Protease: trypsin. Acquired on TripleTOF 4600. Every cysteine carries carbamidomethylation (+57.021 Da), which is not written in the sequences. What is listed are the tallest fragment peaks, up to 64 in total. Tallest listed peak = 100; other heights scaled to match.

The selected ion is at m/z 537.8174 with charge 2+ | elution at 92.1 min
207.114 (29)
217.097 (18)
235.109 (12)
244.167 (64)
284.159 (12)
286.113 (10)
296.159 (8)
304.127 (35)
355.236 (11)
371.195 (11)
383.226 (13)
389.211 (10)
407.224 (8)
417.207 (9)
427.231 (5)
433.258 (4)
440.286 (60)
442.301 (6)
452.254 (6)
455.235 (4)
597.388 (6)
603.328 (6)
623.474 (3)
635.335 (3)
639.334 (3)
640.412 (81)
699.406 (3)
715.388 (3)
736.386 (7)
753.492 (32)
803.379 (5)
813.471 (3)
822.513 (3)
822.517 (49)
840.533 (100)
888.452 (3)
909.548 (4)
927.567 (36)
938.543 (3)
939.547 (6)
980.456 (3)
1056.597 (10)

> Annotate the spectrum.
| m/z | ion |
|---|---|
| 244.17 | y2 +PK |
| 440.29 | y4 +PV |
| 640.41 | y6 +TV |
| 753.49 | y7 +I |
| 840.53 | y8 +S |
| 927.57 | y9 +S |
| 235.11 | b2 +FS |
| 635.34 | b6 |
| 822.51 | y8-H2O |
| 909.55 | y9-H2O |
| 217.10 | b2-H2O |
| 304.13 | b3-H2O |
| 417.21 | b4-H2O |
| 813.47 | b8-H2O |
| 207.11 | a2 |

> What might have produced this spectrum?
FSSITVPVPK
Est. probability: 0.99

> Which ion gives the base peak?
The peak at m/z 840.533 is assigned to y8, which represents the last 8 residues (SITVPVPK), charge 1+.

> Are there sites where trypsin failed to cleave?
It has none.

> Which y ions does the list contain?
y2, y4, y6, y7, y8 and y9.

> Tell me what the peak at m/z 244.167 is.
That peak, m/z 244.167, is y2: the last 2 residues (PK), charge 1+.